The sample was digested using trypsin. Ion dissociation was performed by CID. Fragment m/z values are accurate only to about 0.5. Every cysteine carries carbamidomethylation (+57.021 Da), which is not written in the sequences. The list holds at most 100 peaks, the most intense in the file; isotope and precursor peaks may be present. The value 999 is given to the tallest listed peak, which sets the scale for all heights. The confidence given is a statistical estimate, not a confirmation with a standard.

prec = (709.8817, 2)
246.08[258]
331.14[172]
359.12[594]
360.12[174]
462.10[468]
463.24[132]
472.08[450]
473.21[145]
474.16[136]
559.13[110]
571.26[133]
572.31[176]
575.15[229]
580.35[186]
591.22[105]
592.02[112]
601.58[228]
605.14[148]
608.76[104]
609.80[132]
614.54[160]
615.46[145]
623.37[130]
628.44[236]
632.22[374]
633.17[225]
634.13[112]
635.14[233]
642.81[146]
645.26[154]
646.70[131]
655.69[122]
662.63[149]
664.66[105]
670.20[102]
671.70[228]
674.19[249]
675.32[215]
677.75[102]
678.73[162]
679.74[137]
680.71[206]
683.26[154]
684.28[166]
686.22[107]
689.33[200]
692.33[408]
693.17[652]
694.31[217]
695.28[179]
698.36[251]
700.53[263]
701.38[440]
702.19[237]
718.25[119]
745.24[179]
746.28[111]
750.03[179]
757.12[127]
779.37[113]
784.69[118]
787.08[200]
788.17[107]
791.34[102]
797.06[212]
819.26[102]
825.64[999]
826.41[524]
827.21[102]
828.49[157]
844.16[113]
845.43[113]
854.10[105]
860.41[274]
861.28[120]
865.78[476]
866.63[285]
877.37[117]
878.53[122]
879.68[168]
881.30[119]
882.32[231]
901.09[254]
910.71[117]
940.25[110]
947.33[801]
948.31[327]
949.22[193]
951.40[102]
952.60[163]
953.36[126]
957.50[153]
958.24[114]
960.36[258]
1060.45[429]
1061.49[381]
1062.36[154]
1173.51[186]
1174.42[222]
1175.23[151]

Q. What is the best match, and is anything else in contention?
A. NMLLSDLGIDLSK [0.99]

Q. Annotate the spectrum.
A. 246.08 = b2+; 331.14 = a3+; 359.12 = b3+; 360.12 = b3+ isotope; 462.10 = y4+; 463.24 = y4+ isotope; 472.08 = b4+; 473.21 = b4+ isotope; 559.13 = b5+; 575.15 = y5+; 632.22 = y6+; 674.19 = b6+; 745.24 = y7+; 746.28 = y7+ isotope; 844.16 = b8+; 860.41 = y8+; 861.28 = y8+ isotope; 947.33 = y9+; 948.31 = y9+ isotope; 957.50 = b9+; 1060.45 = y10+; 1173.51 = y11+

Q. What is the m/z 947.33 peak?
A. m/z 947.33 is due to y9+, that is, the last 9 residues (SDLGIDLSK), charge 1+.

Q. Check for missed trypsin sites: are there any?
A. No missed sites.